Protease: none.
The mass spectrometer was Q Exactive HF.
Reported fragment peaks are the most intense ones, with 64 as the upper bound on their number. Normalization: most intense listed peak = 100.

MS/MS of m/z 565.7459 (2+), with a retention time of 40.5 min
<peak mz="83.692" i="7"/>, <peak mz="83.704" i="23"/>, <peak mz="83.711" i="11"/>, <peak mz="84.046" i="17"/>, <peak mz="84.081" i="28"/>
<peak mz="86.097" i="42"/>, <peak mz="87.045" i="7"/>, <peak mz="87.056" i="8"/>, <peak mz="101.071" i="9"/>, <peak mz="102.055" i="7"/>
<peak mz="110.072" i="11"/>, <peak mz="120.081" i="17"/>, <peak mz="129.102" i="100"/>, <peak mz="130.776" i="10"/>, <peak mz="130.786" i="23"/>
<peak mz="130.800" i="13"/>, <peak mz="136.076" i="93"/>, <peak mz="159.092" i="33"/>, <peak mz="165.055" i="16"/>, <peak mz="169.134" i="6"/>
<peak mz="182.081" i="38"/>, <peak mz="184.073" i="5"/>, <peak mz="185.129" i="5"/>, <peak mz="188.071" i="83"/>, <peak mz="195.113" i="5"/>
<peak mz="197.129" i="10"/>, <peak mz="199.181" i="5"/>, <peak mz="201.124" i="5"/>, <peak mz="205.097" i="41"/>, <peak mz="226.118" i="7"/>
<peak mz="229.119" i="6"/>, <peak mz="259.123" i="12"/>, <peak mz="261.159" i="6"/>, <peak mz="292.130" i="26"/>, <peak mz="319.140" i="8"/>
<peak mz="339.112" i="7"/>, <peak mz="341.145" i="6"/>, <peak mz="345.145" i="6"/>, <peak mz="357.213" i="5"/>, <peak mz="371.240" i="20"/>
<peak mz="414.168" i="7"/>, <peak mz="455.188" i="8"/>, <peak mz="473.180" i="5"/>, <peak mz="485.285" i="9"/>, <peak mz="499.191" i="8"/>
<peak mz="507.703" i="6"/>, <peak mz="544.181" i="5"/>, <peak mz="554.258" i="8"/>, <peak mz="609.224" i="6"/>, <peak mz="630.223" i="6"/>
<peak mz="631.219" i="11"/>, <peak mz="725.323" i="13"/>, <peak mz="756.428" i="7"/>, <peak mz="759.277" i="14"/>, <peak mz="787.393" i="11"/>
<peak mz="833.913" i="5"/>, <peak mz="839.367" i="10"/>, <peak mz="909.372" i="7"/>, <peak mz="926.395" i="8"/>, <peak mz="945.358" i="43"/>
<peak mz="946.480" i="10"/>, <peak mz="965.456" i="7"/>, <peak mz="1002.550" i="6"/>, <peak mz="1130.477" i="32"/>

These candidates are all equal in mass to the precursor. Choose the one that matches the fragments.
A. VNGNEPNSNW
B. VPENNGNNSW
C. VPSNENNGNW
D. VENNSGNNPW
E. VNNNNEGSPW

VPENNGNNSW, choice B. Matching the b and y ions to the spectrum gives 4 for A, 7 for B, 4 for C, 3 for D and 2 for E.

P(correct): 99%
Marked peaks: 84.046: imm E-H2O | 87.056: imm N | 102.055: imm E | 159.092: imm W | 169.134: a2 | 197.129: b2 | 205.097: y1 | 292.130: y2 | 554.258: b5 | 725.323: b7 | 839.367: b8 | 909.372: b9-NH3 | 926.395: b9